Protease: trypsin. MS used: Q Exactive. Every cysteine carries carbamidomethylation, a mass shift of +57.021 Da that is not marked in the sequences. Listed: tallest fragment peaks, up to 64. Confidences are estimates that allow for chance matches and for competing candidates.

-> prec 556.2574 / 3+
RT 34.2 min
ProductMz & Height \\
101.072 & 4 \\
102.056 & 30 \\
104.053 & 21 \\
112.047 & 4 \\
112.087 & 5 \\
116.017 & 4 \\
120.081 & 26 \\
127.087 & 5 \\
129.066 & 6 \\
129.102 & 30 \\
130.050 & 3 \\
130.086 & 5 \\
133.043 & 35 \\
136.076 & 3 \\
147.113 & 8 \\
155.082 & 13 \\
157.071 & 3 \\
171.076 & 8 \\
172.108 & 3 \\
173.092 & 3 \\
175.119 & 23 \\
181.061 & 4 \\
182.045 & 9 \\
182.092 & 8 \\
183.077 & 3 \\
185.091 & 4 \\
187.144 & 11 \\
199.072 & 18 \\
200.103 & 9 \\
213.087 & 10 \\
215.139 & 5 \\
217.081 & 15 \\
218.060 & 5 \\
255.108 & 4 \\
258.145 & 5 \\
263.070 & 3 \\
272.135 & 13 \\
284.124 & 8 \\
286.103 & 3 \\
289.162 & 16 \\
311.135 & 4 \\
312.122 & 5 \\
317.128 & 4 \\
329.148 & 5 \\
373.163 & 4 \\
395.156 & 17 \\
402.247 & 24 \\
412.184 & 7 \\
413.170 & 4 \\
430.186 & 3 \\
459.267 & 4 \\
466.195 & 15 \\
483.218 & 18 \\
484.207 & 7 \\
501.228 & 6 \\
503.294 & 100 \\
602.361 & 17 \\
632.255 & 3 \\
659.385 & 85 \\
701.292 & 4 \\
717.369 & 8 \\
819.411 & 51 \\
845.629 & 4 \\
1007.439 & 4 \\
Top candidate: QAETAMSECGVTLNR (99%)
Mods: only the fixed ones | Chemical formula: C65H111N21O26S2 | Monoisotopic mass: 1665.7451 Da | Error: +3.2 ppm | Bond coverage: 10 of 14 | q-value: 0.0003 | Protein: Serine hydroxymethyltransferase (glyA, S6A353) | Residues the ladder does not order: Q1-A2, T4-A5, M6-E8
Matched peaks: 101.07 (a(1)), 102.06 (imm(E)), 104.05 (imm(M)), 112.09 (imm(R-NH3)), 133.04 (imm(C(cam))), 155.08 (int. TA-H2O), 172.11 (a(2)), 173.09 (int. TA), 175.12 (y(1)), 182.09 (b(2)-H2O), 183.08 (b(2)-NH3), 187.14 (int. TL-CO), 199.07 (int. SE-H2O), 200.10 (b(2)), 215.14 (int. TL), 217.08 (int. SE), 218.06 (int. CG), 258.15 (int. GVT), 272.14 (y(2)-NH3), 289.16 (y(2)), 311.14 (b(3)-H2O), 312.12 (b(3)-NH3), 317.13 (int. CGV), 329.15 (b(3)), 402.25 (y(3)), 412.18 (b(4)-H2O), 413.17 (b(4)-NH3), 483.22 (b(5)-H2O), 484.21 (b(5)-NH3), 501.23 (b(5)), 503.29 (y(4)), 602.36 (y(5)), 659.39 (y(6)), 701.29 (b(7)-H2O), 819.41 (y(7))